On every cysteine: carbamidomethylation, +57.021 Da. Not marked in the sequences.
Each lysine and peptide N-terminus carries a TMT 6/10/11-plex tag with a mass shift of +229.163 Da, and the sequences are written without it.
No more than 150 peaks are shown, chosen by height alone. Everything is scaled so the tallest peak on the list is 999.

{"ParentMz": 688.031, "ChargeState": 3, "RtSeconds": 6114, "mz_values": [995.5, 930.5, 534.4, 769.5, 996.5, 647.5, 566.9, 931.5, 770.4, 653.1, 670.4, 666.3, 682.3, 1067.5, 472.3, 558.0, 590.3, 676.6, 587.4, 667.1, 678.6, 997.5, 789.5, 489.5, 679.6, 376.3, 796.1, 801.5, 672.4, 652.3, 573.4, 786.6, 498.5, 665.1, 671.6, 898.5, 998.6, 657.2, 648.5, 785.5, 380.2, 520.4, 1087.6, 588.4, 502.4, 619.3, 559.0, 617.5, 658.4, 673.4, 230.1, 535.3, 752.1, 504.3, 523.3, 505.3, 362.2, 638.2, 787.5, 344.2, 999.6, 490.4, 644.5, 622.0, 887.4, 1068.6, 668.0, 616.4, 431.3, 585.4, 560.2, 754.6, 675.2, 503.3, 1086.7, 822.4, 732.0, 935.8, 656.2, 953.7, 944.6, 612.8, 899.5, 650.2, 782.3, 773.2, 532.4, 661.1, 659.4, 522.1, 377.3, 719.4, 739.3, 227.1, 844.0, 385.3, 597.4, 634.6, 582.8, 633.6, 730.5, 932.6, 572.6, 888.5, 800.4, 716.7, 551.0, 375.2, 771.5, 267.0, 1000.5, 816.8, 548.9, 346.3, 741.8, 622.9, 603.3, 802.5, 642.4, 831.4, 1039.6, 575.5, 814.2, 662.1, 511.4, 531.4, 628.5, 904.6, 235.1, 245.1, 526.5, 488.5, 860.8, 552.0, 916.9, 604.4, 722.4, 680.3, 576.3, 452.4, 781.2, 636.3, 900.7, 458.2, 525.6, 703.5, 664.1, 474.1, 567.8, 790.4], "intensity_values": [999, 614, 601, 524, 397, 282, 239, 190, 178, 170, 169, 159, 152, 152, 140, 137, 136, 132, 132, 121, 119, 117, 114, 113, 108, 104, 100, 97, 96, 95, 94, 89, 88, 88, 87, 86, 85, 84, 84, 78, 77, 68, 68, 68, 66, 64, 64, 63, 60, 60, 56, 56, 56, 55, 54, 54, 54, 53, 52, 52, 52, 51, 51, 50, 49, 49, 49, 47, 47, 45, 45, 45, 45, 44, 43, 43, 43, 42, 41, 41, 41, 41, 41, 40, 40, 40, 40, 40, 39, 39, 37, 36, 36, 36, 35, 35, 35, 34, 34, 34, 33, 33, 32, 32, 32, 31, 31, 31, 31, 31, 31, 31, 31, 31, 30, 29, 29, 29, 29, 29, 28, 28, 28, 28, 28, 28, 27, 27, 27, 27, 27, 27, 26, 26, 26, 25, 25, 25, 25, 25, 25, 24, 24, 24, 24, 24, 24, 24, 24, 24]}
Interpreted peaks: 344.2 (b1) | 375.2 (y3) | 431.3 (b2) | 472.3 (y4) | 498.5 (y9²⁺) | 502.4 (b3) | 534.4 (b8²⁺) | 558.0 (y10-H2O²⁺) | 566.9 (y10²⁺) | 573.4 (b4) | 585.4 (y5) | 647.5 (b10²⁺) | 670.4 (b5-H2O) | 671.6 (b5-H2O iso1) | 672.4 (y6) | 682.3 (parent-H2O³⁺) | 769.5 (y7) | 770.4 (y7 iso1) | 796.1 (b13²⁺) | 801.5 (b6) | 802.5 (b6 iso1) | 898.5 (y8) | 899.5 (y8 iso1) | 930.5 (b7) | 931.5 (b7 iso1) | 995.5 (y9) | 996.5 (y9 iso1) | 1067.5 (b8) | 1068.6 (b8 iso1)
Likeliest peptide: NSAADLEHPEPSLPLSR 99%
Modified residues: only the fixed ones
Elemental formula: C86[13C]4H145N24[15N]O30
Bonds covered: 13 of 16
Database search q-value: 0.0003
Source protein: Msx2-interacting protein (SPEN, Q96T58)
Observed mass: 2061.071 Da
Residues whose order the peaks leave open: D5-L6, L15-R17

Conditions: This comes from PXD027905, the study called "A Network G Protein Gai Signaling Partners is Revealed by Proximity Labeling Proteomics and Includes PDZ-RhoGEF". Biological source: Homo sapiens. Proteolysis was carried out with trypsin. Mass spectrometer Orbitrap Fusion, fragmentation CID. Expect fragment mass errors of up to 0.5 m/z.